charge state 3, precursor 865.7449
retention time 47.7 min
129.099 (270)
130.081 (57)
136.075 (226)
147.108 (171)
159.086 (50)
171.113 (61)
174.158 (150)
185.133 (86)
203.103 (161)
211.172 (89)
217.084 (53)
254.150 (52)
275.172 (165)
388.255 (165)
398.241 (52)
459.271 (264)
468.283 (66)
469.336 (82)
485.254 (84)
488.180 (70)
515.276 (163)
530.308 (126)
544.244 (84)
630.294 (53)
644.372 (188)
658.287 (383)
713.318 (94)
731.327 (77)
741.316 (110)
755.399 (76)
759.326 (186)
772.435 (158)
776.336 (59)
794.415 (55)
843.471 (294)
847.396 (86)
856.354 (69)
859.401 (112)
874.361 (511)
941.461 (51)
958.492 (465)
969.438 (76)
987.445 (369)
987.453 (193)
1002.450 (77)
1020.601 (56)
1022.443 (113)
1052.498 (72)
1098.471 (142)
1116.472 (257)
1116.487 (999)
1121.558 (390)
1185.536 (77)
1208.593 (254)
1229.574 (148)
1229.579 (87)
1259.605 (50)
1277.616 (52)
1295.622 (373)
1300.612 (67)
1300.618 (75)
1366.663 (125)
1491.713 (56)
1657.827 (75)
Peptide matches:
#1 NPEM(ox)AVTDLELASSYDAQNAAIQK - 0.70
#2 PNEM(ox)AVTDLELASSYDAQNAAIQK - 0.25
Measured neutral mass: 2594.213 Da
Labelled peaks, taking the likeliest candidate: y2 275.17, y3 388.26, y6 644.37, y7 772.44, y8 843.47, y9 958.49, y10 1121.56, y11 1208.59, y12 1295.62, y13 1366.66, b4 488.18, b6 658.29, b7 759.33, b8 874.36, b9 987.45, b10 1116.49, b11 1229.57, b12 1300.61, y7-NH3 755.40, y9-NH3 941.46, y12-H2O 1277.62, b7-H2O 741.32, b8-H2O 856.35, b9-H2O 969.44, b10-H2O 1098.47, a6 630.29, internal AV 171.11, internal TD 217.08, internal PEM(ox)AV 544.24, immonium Y 136.08

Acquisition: For digestion, trypsin was used.